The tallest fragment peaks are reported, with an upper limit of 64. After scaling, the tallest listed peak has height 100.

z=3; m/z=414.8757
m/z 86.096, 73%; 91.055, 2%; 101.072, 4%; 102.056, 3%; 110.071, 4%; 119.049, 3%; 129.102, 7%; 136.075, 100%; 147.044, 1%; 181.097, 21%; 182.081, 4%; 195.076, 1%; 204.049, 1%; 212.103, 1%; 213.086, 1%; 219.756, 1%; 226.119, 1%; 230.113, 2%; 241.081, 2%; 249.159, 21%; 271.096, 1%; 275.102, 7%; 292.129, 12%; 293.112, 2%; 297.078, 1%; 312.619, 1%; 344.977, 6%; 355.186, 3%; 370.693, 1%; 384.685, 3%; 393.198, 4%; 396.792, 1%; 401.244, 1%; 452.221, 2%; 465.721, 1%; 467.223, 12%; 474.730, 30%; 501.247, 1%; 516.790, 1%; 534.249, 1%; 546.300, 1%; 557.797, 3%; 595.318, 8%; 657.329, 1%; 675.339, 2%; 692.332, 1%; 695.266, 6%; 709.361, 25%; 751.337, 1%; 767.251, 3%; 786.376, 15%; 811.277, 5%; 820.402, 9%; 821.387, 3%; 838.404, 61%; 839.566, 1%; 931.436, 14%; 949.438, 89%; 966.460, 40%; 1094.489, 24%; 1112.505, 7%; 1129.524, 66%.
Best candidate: LYQENKREY - high
Mods: none; Calculated monoisotopic mass: 1241.6041 Da; Mass error: +1.0 ppm; Matched intensity: 76%; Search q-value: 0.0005; Measured neutral mass: 1241.605 Da; Order not shown by the fragments: R7-E8
Annotated peaks: Y immonium at 136.075 | y7-NH3 at 949.438 | L/I immonium at 86.096 | y8 at 1129.524 | y6 at 838.404 | y7 at 966.460 | y7-H2O^2 at 474.730 | y5 at 709.361 | a2 at 249.159 | y3 at 467.223 | internal-YQ at 292.129 | y4 at 595.318 | y8-NH3 at 1112.505 | Q immonium at 101.072 | y1 at 182.081 | y5^2 at 355.186 | E immonium at 102.056 | y2-H2O at 293.112 | b4 at 534.249 | y5-NH3 at 692.332

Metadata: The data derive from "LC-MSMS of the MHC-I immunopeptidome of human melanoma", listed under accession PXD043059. The biological material was derived from Homo sapiens. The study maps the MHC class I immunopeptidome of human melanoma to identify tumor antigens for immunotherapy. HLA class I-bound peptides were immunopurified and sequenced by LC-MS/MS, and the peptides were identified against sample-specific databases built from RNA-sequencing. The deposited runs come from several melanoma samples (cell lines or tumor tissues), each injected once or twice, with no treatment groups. Recorded for this sample: extract: MHC class I immunoprecipitated peptides. No enzymatic digestion preceded the measurement of these peptides. Note that the instrument was orbitrap.